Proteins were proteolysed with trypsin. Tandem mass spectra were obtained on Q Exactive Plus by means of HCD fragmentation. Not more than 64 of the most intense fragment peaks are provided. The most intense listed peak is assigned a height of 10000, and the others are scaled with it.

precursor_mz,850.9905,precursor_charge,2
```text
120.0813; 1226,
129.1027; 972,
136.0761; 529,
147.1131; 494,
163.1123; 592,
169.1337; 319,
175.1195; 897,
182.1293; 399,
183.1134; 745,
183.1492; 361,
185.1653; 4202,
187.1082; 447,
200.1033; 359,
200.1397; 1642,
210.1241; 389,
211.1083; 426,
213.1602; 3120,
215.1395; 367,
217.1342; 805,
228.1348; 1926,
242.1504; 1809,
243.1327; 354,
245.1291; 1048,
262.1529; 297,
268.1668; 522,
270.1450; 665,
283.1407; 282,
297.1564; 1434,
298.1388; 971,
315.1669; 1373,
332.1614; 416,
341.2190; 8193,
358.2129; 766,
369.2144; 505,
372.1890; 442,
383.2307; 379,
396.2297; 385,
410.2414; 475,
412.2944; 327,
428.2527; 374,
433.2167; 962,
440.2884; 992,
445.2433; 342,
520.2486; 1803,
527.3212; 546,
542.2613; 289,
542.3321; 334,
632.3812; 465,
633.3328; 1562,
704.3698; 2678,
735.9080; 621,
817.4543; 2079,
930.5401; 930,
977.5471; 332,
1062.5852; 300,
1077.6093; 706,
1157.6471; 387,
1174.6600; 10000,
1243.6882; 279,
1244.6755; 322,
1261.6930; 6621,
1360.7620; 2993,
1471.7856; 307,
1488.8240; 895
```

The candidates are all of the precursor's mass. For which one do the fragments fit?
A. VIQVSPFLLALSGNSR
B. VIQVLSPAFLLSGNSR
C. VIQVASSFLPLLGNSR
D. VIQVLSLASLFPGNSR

A
Matched b and y ion counts: 17 for A, 11 for B, 9 for C and 9 for D.

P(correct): 0.99
Fragment ions: 1174.6600 y11, 341.2190 b3, 1261.6930 y12, 185.1653 a2, 213.1602 b2, 1360.7620 y13, 704.3698 y7, 817.4543 y8, 228.1348 QV internal, 242.1504 IQ internal, 520.2486 y5, 200.1397 QV-CO internal, 633.3328 y6, 297.1564 QVS-H2O internal, 315.1669 QVS internal, 120.0813 imm(F), 245.1291 PF internal, 440.2884 b4, 433.2167 y4, 930.5401 y9, 175.1195 y1, 1488.8240 y14, 217.1342 PF-CO internal, 358.2129 PFL internal, 1077.6093 y10, 735.9080 y14-H2O++, 527.3212 b5, 187.1082 VS internal, 372.1890 LSGN internal, 332.1614 SPF internal, 428.2527 IQVS internal, 445.2433 SPFL internal, 542.3321 PFLLA internal, 412.2944 a4, 1244.6755 y12-NH3, 1471.7856 y14-NH3, 262.1529 y2, 1243.6882 y12-H2O